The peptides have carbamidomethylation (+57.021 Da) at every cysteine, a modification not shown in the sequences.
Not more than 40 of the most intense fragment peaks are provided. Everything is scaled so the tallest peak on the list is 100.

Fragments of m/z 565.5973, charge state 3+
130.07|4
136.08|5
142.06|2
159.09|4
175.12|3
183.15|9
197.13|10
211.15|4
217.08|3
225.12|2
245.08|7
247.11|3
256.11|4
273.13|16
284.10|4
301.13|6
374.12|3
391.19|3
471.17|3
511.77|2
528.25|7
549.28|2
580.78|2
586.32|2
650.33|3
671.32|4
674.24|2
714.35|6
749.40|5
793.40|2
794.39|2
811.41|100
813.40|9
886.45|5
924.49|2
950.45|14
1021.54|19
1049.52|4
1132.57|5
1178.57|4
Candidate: NWDEEPIPSVHSER, very high, 99%
Mods: none
Theoretical neutral mass: 1693.7696 Da
Mass error: +0.3 ppm
Matched intensity: 71%
Peaks accounted for:
ion	m/z
y1+ +R	175.12
y3+ +SE	391.19
y4+ +H	528.25
y6+ +SV	714.35
y7+ +P	811.41
y8+ +I	924.49
y9+ +P	1021.54
b2+ +NW	301.13
b5+ +DEE	674.24
y7-H2O+	793.40
y7-NH3+	794.39
y10-H2O+	1132.57
b2-NH3+	284.10
a2+	273.13
internal PI-CO	183.15
internal PI	211.15
internal SE	217.08
internal DE	245.08
internal DEE	374.12
internal DEEP	471.17
immonium W	159.09

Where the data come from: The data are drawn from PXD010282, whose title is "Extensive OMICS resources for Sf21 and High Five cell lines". The study covers Spodoptera frugiperda and Trichoplusia ni. Sample conditions: strain: High Five; material: cells; extract: tryptic peptides, high pH reversed-phase prefractionated; method: MaxQuant Andromeda peak list, HCD FTMS. Peptides were generated by digestion with trypsin. The peak lists were processed by MaxQuant, which moves fragments of known charge to their 1+ m/z.